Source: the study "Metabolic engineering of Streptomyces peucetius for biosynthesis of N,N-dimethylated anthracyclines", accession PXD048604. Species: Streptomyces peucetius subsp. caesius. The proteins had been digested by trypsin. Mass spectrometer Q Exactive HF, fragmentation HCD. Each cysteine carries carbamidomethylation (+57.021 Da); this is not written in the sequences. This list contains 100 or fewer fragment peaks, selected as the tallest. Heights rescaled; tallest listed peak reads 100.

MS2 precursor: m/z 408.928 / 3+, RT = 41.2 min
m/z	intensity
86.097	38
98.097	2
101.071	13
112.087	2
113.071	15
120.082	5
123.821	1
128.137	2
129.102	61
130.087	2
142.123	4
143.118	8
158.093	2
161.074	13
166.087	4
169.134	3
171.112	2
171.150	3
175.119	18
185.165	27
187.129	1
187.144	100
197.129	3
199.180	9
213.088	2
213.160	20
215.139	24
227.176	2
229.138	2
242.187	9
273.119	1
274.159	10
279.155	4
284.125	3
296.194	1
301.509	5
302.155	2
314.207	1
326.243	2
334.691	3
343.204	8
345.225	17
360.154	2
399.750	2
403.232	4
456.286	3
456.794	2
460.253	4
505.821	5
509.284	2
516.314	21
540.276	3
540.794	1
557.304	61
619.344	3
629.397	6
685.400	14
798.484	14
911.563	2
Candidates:
1) TLVLLKPDAVR | firm
Mods: none | Theoretical neutral mass: 1223.7602 Da | Share of listed intensity explained: 68% | Cleavages seen: 8 of 10 | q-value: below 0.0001 | Order not fixed by the main ion series: T1-L2, A9-V10
Interpreted peaks: immonium L/I 86.10, immonium R-NH3 112.09, int(AV-CO) 143.12, y1-NH3 158.09, int(AV) 171.11, y1 175.12, int(LV-CO) 185.17, a2 187.14, b2-H2O 197.13, int(LL-CO) 199.18, int(PD) 213.09, int(LV) 213.16, b2 215.14, int(LL) 227.18, int(LK) 242.19, y5 2+ 279.16, int(PDA) 284.13, b3-H2O 296.19, b3 314.21, int(LVL) 326.24, y6-NH3 2+ 334.69, y6 2+ 343.20, y3 345.23, y7 2+ 399.75, y8 2+ 456.29, y4 460.25, y9 2+ 505.82, y5-NH3 540.28, y5 557.30, y6 685.40, y7 798.48, y8 911.56